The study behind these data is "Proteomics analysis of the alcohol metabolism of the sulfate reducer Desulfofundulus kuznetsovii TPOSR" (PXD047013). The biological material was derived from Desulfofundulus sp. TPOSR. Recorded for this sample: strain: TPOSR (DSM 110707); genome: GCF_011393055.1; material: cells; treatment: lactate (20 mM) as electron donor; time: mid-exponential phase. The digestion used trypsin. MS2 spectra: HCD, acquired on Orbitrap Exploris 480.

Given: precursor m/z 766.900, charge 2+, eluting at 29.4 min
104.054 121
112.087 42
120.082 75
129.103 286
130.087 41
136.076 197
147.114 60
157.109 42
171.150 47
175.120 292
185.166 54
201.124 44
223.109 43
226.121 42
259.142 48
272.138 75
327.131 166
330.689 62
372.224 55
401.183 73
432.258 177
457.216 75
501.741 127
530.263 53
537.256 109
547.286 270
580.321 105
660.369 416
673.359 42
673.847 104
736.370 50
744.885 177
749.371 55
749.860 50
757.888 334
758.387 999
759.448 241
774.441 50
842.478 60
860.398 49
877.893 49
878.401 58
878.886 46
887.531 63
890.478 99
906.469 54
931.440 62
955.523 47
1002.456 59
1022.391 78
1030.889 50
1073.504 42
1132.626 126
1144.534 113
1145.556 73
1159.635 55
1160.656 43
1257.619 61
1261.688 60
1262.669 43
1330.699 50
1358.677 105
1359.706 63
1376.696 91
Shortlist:
#1 RDENMLTAAAALTR, very strong
Elemental formula: C62H109N21O22S
Matched intensity: 46%
Cleavages seen: 12 of 13
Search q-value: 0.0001
Source protein: Tetratricopeptide repeat-containing protein (SAMN02745219_00746, A0A1M6CSI7)
Residues: 270-283
Order taken from the database: N4-M5
Peak annotations:
imm M: 104.054
imm R-NH3: 112.087
y1-H2O: 157.109
y1: 175.120
y2-NH3: 259.142
b2: 272.138
y3-NH3: 372.224
b3: 401.183
b8-H2O(2+): 457.216
b9(2+): 501.741
b10(2+): 537.256
p-H2O(2+): 757.888
p-NH3(2+): 758.387
y8: 774.441
b7: 860.398
y9: 887.531
b8: 931.440
b9: 1002.456
b10: 1073.504
y11: 1132.626
b11: 1144.534
b12: 1257.619
b13: 1358.677
y13: 1376.696